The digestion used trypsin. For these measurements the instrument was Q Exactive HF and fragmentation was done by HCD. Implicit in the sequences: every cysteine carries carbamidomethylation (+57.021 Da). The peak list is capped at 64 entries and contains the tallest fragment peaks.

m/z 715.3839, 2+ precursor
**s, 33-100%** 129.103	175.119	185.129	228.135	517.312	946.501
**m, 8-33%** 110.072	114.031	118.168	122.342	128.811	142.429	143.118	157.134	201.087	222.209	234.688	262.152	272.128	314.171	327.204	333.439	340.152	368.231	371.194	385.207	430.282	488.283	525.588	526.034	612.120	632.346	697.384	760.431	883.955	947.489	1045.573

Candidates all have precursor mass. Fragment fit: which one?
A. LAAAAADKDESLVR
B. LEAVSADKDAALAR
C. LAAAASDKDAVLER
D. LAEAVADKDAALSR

Candidate D, LAEAVADKDAALSR. Ion matches (b and y): 3 for A, 3 for B, 3 for C and 10 for D.

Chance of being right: 99%
Ions assigned: 157.134 a_2; 175.119 y_1; 185.129 b_2; 201.087 internal-AE; 262.152 y_2; 314.171 b_3; 371.194 internal-AEAV; 385.207 b_4; 517.312 y_5; 632.346 y_6; 760.431 y_7; 946.501 y_9; 1045.573 y_10